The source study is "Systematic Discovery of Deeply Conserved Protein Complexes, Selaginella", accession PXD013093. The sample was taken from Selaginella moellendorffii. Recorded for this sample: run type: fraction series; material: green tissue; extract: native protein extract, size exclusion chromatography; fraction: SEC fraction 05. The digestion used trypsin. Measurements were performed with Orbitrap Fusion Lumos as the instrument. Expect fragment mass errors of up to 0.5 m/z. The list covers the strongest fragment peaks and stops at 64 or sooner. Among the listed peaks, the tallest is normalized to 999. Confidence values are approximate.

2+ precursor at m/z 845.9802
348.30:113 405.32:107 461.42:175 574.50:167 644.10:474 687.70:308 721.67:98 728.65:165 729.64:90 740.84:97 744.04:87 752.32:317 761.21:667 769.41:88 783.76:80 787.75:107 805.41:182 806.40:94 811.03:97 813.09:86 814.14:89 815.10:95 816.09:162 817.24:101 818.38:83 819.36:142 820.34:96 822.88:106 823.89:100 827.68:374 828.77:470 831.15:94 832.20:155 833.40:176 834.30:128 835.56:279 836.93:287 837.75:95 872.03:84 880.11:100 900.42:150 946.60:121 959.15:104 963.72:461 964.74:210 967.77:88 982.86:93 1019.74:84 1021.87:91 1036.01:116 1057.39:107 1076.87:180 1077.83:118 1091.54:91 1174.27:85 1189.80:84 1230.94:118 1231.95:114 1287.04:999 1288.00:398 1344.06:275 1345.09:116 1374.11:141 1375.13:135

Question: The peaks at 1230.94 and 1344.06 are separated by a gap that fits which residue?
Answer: The gap amounts to 113.12; the matching residue is leucine or isoleucine (L/I) at residue mass 113.08.

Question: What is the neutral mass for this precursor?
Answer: In daltons, 1689.946, from (m/z − 1.00728) × 2.

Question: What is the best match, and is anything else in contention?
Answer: AVFSPLIQNFLLSNK, secure

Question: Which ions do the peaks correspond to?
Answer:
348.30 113 y3
405.32 107 b4
461.42 175 y4
574.50 167 y5
644.10 474 y11++
687.70 308 y12++
721.67 98 y6
728.65 165 b7
729.64 90 b7 isotope
740.84 97 unassigned
744.04 87 unassigned
752.32 317 y13-H2O++
761.21 667 y13++
769.41 88 unassigned
783.76 80 unassigned
787.75 107 unassigned
805.41 182 unassigned
806.40 94 unassigned
811.03 97 unassigned
813.09 86 unassigned
814.14 89 unassigned
815.10 95 unassigned
816.09 162 unassigned
817.24 101 unassigned
818.38 83 unassigned
819.36 142 unassigned
820.34 96 unassigned
822.88 106 unassigned
823.89 100 unassigned
827.68 374 unassigned
828.77 470 unassigned
831.15 94 unassigned
832.20 155 unassigned
833.40 176 unassigned
834.30 128 unassigned
835.56 279 y7
836.93 287 unassigned
837.75 95 unassigned
872.03 84 unassigned
880.11 100 unassigned
900.42 150 unassigned
946.60 121 unassigned
959.15 104 unassigned
963.72 461 y8
964.74 210 y8 isotope
967.77 88 unassigned
982.86 93 unassigned
1019.74 84 unassigned
1021.87 91 unassigned
1036.01 116 unassigned
1057.39 107 unassigned
1076.87 180 y9
1077.83 118 y9 isotope
1091.54 91 unassigned
1174.27 85 unassigned
1189.80 84 y10
1230.94 118 b11
1231.95 114 b11 isotope
1287.04 999 y11
1288.00 398 y11 isotope
1344.06 275 b12
1345.09 116 b12 isotope
1374.11 141 y12
1375.13 135 y12 isotope

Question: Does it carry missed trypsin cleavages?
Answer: No site was missed.

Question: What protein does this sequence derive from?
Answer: Peptidase M16C associated domain-containing protein (SELMODRAFT_419272, D8S8E0), residues 505 to 519; the same sequence is also encoded elsewhere (other genes: 1).

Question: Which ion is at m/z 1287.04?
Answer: You are looking at y11 at m/z 1287.04, which corresponds to the last 11 residues (PLIQNFLLSNK), charge 1+.

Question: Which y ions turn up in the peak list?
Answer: y3, y4, y5, y6, y7, y8, y9, y10, y11, y12 and y13.